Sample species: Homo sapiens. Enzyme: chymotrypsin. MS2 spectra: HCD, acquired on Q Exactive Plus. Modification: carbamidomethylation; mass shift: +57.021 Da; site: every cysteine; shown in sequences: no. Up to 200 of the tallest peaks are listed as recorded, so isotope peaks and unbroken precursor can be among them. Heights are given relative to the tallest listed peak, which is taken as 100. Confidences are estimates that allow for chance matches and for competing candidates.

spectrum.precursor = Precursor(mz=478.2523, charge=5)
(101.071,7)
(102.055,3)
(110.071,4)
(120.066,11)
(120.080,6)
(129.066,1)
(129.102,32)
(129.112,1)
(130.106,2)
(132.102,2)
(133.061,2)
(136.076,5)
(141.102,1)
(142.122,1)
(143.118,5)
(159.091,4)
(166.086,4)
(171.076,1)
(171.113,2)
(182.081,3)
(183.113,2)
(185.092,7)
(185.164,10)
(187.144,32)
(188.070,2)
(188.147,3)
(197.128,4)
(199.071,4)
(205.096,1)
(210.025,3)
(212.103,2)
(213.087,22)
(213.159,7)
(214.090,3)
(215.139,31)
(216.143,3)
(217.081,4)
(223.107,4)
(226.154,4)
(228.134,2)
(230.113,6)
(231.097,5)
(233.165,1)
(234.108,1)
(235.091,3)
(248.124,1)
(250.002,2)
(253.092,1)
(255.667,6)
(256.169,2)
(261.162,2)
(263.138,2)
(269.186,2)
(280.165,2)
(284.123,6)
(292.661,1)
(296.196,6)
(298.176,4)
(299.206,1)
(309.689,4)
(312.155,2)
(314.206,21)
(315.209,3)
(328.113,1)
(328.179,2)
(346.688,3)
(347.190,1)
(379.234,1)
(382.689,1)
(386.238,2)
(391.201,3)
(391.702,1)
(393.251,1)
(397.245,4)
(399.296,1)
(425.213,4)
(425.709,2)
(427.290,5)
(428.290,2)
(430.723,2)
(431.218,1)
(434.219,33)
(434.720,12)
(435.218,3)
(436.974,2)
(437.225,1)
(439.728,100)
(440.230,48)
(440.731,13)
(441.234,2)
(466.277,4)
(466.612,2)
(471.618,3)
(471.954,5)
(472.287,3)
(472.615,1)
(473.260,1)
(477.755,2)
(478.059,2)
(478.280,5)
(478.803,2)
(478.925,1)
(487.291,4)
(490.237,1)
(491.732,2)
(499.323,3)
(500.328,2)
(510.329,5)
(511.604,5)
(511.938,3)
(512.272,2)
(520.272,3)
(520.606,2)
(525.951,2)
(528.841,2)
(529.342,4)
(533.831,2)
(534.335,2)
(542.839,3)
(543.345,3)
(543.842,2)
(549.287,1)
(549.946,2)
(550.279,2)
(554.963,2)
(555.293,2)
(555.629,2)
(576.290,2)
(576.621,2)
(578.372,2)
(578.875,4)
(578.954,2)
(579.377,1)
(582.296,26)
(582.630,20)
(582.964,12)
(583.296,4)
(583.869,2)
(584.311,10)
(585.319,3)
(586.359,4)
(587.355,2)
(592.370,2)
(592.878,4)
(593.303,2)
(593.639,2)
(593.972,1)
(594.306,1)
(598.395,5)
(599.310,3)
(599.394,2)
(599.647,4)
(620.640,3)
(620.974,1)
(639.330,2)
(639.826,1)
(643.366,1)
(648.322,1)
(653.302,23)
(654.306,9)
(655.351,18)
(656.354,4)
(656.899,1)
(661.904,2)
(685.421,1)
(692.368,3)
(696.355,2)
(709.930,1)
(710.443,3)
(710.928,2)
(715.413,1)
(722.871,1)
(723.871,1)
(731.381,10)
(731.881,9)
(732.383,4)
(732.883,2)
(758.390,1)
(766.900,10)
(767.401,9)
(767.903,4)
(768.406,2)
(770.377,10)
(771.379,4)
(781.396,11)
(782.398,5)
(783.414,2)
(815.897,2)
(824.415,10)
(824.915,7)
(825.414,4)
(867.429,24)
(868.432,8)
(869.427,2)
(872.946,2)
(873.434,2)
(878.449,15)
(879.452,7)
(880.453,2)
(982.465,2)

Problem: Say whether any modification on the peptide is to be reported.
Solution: No, none.

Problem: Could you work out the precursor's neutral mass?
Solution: The calculation (m/z − 1.00728) × 5 returns 2386.225 Da.

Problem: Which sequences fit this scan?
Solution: TLVLTDPDAPSRKDPKYREW
Assignment confidence: near certain

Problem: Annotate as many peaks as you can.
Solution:
m/z 102.055: immonium E
m/z 129.112: immonium R
m/z 136.076: immonium Y
m/z 159.091: immonium W
m/z 185.092: PS internal
m/z 185.164: LV-CO internal
m/z 187.144: a2
m/z 188.147: a2 isotope
m/z 197.128: b2-H2O
m/z 199.071: TD-H2O internal
m/z 205.096: y1
m/z 213.087: DP internal
m/z 213.159: LV internal
m/z 214.090: DP internal isotope
m/z 215.139: b2
m/z 216.143: b2 isotope
m/z 217.081: TD internal
m/z 226.154: PK internal
m/z 284.123: PDA internal
m/z 296.196: b3-H2O
m/z 314.206: b3
m/z 315.209: b3 isotope
m/z 328.113: DPD internal
m/z 382.689: y5-NH3++
m/z 391.201: y5++
m/z 391.702: y5++ isotope
m/z 399.296: a4
m/z 427.290: b4
m/z 428.290: b4 isotope
m/z 430.723: y6-H2O++
m/z 431.218: y6-NH3++
m/z 439.728: y6++
m/z 440.230: y6++ isotope
m/z 440.731: y6++ 2nd isotope
m/z 441.234: y6++ 3rd isotope
m/z 490.237: y3
m/z 510.329: b5-H2O
m/z 511.604: y12+++
m/z 511.938: y12+++ isotope
m/z 512.272: y12+++ 2nd isotope
m/z 549.946: y13+++
m/z 550.279: y13+++ isotope
m/z 582.296: y14+++
m/z 582.630: y14+++ isotope
m/z 582.964: y14+++ 2nd isotope
m/z 583.296: y14+++ 3rd isotope
m/z 584.311: PSRKD internal
m/z 585.319: PSRKD internal isotope
m/z 620.640: y15+++
m/z 620.974: y15+++ isotope
m/z 643.366: b6
m/z 653.302: y4
m/z 654.306: y4 isotope
m/z 722.871: y11-NH3++
m/z 731.381: y11++
m/z 731.881: y11++ isotope
m/z 732.383: y11++ 2nd isotope
m/z 732.883: y11++ 3rd isotope
m/z 758.390: y12-NH3++
m/z 766.900: y12++
m/z 767.401: y12++ isotope
m/z 767.903: y12++ 2nd isotope
m/z 768.406: y12++ 3rd isotope
m/z 781.396: y5
m/z 782.398: y5 isotope
m/z 815.897: y13-NH3++
m/z 824.415: y13++
m/z 824.915: y13++ isotope
m/z 825.414: y13++ 2nd isotope
m/z 872.946: y14++
m/z 878.449: y6
m/z 879.452: y6 isotope
m/z 880.453: y6 2nd isotope

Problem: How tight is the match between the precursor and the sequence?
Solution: Taking 478.2529 as the calculated m/z, the error equals -1.3 ppm.

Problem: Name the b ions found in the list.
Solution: b2, b3, b4 and b6.